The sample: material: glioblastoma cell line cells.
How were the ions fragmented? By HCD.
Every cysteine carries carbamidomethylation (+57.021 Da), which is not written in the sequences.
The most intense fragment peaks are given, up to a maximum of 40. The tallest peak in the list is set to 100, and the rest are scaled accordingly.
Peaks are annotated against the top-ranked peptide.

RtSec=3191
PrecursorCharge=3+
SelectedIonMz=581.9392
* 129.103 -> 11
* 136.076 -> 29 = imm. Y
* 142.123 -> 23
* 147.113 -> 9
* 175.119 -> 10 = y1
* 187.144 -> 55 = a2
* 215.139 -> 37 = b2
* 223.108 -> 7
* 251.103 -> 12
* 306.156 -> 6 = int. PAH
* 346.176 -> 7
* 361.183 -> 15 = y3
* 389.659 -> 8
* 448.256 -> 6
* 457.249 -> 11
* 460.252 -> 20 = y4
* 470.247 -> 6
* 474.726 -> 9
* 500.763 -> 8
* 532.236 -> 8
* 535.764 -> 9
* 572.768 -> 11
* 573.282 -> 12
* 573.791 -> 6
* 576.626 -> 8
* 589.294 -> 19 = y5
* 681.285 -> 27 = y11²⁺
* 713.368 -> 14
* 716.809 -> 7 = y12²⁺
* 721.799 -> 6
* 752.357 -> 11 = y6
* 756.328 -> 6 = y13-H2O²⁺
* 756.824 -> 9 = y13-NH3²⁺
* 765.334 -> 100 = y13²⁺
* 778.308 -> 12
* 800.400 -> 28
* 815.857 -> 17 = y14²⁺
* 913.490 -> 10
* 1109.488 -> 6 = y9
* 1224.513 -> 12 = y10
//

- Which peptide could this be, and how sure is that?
  ITPAHDQNDYEVGQ(deam)R, probability 0.99

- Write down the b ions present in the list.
  b2.